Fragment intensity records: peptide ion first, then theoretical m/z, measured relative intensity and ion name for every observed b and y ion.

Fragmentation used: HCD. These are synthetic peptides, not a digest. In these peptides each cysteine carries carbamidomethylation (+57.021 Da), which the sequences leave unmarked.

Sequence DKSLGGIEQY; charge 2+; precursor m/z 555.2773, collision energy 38
182.081;1000 y(1)
244.129;250 b(2)
310.140;130 y(2)
331.161;160 b(3)
444.245;120 b(4)
501.267;50 b(5)
558.288;290 b(6)
671.372;230 b(7)
800.415;90 b(8)
928.473;30 b(9)

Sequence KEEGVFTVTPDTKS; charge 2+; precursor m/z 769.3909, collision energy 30
234.145;394 y(2)
258.145;167 b(2)
335.193;606 y(3)
387.187;197 b(3)
450.219;45 y(4)
496.258;76 b(9)^2
543.277;561 b(5)
547.272;1000 y(5)
648.320;470 y(6)
690.346;258 b(6)
716.870;76 b(13)^2
747.388;197 y(7)
791.393;212 b(7)
848.436;212 y(8)
890.462;455 b(8)
991.509;591 b(9)
995.504;348 y(9)
1094.573;45 y(10)
1151.594;151 y(11)
1203.589;303 b(11)
1280.637;227 y(12)
1304.637;151 b(12)
1409.679;106 y(13)

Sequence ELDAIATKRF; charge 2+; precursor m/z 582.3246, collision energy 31
166.086;30 y(1)
243.134;80 b(2)
311.687;30 y(5)^2
322.187;60 y(2)
358.161;120 b(3)
368.229;90 y(6)^2
403.748;90 y(7)^2
429.198;150 b(4)
450.282;70 y(3)
461.261;170 y(8)^2
499.785;80 b(9)^2
517.803;110 y(9)^2
542.282;20 b(5)
551.330;260 y(4)
622.367;1000 y(5)
735.451;380 y(6)
806.488;280 y(7)
921.515;620 y(8)

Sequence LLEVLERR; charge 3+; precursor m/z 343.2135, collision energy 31
166.114;140 y(2)^2
175.119;400 y(1)
227.175;40 b(2)
287.177;70 y(4)^2
331.220;110 y(2)
336.711;380 y(5)^2
401.233;910 y(6)^2
457.775;1000 y(7)^2
460.263;40 y(3)
573.347;110 y(4)
672.415;40 y(5)
801.458;20 y(6)

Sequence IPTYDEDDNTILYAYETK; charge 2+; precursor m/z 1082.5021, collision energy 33
147.113;190 y(1)
211.144;400 b(2)
248.160;940 y(2)
312.192;290 b(3)
377.203;360 y(3)
475.255;90 b(4)
540.266;850 y(4)
590.282;200 b(5)
611.304;1000 y(5)
719.325;60 b(6)
774.367;890 y(6)
834.352;100 b(7)
887.451;750 y(7)
949.379;150 b(8)
1000.535;220 y(8)
1025.960;260 y(17)^2
1063.422;80 b(9)
1101.583;150 y(9)
1164.469;280 b(10)
1215.626;140 y(10)
1277.553;220 b(11)
1330.652;110 y(11)
1390.637;90 b(12)
1445.679;140 y(12)
1574.722;110 y(13)
1689.749;120 y(14)
1852.812;20 y(15)
1953.860;20 y(16)

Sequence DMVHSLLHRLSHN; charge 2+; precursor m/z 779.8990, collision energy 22
133.061;200 y(1)
270.120;167 y(2)
470.236;67 y(4)
483.202;200 b(4)
570.234;100 b(5)
601.827;100 b(10)^2
607.331;433 y(10)^2
626.337;167 y(5)
713.872;1000 b(12)^2
722.385;867 y(12)^2
763.396;267 y(6)
796.402;267 b(7)
876.480;133 y(7)
933.461;100 b(8)
1076.596;167 y(9)
1089.562;100 b(9)
1202.646;100 b(10)
1289.678;100 b(11)

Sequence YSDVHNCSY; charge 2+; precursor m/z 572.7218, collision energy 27
182.081;800 y(1)
251.103;500 b(2)
269.113;510 y(2)
366.130;120 b(3)
429.144;60 y(3)
438.669;130 b(7)^2
482.185;80 b(8)^2
543.187;70 y(4)
602.257;140 b(5)
680.246;270 y(5)
716.300;170 b(6)
779.314;230 y(6)
876.331;380 b(7)
894.341;810 y(7)
963.362;520 b(8)
981.373;1000 y(8)